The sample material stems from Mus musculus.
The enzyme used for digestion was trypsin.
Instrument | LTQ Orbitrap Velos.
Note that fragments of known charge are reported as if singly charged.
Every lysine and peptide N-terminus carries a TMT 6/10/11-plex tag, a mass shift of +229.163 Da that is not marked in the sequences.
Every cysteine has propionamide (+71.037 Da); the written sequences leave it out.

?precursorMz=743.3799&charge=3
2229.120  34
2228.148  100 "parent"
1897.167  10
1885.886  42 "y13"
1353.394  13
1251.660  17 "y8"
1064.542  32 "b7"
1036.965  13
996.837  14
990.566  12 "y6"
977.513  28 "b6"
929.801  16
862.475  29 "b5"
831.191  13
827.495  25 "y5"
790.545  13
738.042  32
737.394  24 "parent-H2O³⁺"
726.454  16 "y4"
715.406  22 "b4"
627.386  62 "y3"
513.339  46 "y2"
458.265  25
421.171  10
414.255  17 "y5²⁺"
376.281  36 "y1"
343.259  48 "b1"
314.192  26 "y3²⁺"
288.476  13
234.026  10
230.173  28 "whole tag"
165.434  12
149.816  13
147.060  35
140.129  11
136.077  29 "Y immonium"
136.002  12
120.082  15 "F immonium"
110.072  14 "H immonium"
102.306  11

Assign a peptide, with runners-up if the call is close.
LPCTFN(deam)SCYTVNHK
Match confidence: firm

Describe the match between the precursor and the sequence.
The mass error is +0.3 ppm, as the calculated m/z is 743.3797.